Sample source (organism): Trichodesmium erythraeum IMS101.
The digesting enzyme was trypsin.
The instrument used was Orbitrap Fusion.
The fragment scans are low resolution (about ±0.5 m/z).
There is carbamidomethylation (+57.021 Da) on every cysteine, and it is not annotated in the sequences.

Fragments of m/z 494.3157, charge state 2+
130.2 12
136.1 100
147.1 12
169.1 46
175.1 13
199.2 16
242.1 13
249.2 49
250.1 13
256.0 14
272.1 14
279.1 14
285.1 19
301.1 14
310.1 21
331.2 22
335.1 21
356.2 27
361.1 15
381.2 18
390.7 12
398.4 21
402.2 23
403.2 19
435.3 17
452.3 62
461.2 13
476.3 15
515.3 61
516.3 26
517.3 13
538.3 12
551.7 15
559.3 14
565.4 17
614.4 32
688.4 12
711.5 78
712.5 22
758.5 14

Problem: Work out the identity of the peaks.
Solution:
147.1,y1 +K
331.2,y3 +AL
402.2,y4 +A
515.3,y5 +L
614.4,y6 +V
711.5,y7 +P
242.1,y2-H2O
356.2,b3-H2O
249.2,a2
136.1,imm(Y)
516.3,y5 iso1
712.5,y7 iso1

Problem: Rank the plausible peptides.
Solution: LYPVLAALK - high, 99%

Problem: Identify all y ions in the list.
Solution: y1, y3, y4, y5, y6 and y7.

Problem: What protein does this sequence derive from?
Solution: REG-2-like, HAD superfamily (Subfamily IA) hydrolase (Tery_3660, Q10YF2), residues 139 to 147.